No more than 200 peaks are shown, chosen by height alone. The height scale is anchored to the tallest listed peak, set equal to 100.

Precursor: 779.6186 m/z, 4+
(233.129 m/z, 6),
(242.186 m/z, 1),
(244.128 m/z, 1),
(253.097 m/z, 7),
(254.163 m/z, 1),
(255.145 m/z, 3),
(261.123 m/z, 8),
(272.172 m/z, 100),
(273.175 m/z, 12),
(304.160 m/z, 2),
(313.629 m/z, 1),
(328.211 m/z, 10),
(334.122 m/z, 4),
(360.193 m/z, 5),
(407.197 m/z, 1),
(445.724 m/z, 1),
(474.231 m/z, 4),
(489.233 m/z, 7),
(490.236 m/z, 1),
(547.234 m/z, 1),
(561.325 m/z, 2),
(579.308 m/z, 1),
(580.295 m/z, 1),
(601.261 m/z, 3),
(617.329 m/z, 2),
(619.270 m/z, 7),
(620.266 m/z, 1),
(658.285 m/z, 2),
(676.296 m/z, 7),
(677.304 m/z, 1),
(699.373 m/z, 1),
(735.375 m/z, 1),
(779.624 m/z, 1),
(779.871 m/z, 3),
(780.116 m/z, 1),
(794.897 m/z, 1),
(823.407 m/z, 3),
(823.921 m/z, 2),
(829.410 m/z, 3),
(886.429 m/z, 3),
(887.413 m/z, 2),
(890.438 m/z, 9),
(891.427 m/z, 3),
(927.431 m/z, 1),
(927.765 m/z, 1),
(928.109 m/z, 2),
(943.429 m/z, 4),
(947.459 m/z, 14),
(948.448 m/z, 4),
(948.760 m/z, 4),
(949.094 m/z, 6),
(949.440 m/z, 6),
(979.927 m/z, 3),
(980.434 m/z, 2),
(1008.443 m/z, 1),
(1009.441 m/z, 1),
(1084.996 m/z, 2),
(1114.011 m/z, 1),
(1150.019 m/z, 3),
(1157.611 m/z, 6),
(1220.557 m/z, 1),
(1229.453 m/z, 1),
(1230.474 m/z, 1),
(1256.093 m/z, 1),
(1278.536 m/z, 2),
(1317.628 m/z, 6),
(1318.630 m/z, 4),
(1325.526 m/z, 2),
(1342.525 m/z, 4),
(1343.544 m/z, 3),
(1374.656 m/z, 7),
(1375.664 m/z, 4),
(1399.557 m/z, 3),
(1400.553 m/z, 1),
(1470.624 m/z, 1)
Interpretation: WM[Oxidation]NVGHEDDELKPYVEPLPDYK[Carbamidomethyl]DPR
Chance of being right: 25%
Next best: WM[Oxidation]NVGHEDDELKPYVEPLPDYKD[Carbamidomethyl]PR (15%)
The peaks do not settle the modification site.
Peak identities (best match): 233.129 int PY-CO | 242.186 int LK | 254.163 y2-H2O | 255.145 y2-NH3 | 261.123 int PY | 272.172 y2 | 273.175 y2 13C | 334.122 b2 | 360.193 int PYV | 474.231 y7(2+) | 489.233 int PYVE | 490.236 int PYVE 13C | 547.234 b4 | 579.308 y9(2+) | 676.296 int PDYK[Carbamidomethyl]D | 677.304 int PDYK[Carbamidomethyl]D 13C | 699.373 int PYVEPL | 735.375 y5 | 823.407 y13(2+) | 947.459 y7 | 948.760 b23(3+) | 949.094 b23(3+) 13C | 979.927 b16(2+) | 980.434 b16(2+) 13C | 1084.996 b18(2+) | 1157.611 y9 | 1229.453 b10 | 1278.536 b11-CH4SO | 1325.526 b11-NH3 | 1342.525 b11 | 1470.624 b12

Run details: organism=Homo sapiens. The study tests whether the acetyltransferase CBP acetylates the tau kinase MARK2 and how this changes MARK2 phosphorylation. Catalytically inactive MARK2 (K82R) was expressed in 293A cells alone or together with wild-type CBP, immunopurified, gel-excised and mapped for acetylation and phosphorylation sites by LC-MS/MS. Recorded for this sample: strain: 293A; material: immunopurified MARK2 gel band from transfected cells; genotype: MARK2-K82R (kinase inactive) overexpression. Digestion of the proteins employed trypsin. Fragmentation was carried out by HCD, with Q Exactive HF as the instrument.